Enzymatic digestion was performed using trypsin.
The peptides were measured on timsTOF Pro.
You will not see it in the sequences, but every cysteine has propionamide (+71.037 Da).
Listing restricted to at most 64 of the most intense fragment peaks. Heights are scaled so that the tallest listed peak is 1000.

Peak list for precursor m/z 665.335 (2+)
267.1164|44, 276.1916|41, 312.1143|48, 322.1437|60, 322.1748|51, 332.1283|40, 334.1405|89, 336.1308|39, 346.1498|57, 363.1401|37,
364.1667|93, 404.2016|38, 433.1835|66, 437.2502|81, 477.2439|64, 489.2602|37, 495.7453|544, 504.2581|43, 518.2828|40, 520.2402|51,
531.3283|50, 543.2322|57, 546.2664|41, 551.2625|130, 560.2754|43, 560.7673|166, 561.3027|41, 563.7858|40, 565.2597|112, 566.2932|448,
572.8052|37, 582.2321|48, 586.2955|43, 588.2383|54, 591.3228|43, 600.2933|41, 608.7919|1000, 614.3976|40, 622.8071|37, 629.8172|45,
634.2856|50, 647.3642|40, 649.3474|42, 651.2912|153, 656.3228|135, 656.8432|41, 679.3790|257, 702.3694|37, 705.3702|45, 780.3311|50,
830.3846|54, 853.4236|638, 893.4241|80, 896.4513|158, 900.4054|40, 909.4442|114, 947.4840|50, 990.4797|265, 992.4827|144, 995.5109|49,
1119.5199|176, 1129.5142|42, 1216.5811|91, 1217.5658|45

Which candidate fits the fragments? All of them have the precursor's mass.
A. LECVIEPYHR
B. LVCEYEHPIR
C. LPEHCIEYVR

LPEHCIEYVR, labeled C. Tally of matched b and y ions: 2 for A, 2 for B and 13 for C.

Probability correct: 0.99
Fragment assignments:
312.1143: internal HC
322.1748: b3-H2O
437.2502: y3
477.2439: b4
495.7453: y7++
551.2625: y8-H2O++
560.2754: y8++
566.2932: y4
608.7919: y9++
651.2912: b5
656.3228: parent-H2O++
679.3790: y5
780.3311: internal PEHCIE
853.4236: y6
893.4241: b7
990.4797: y7
1119.5199: y8
1216.5811: y9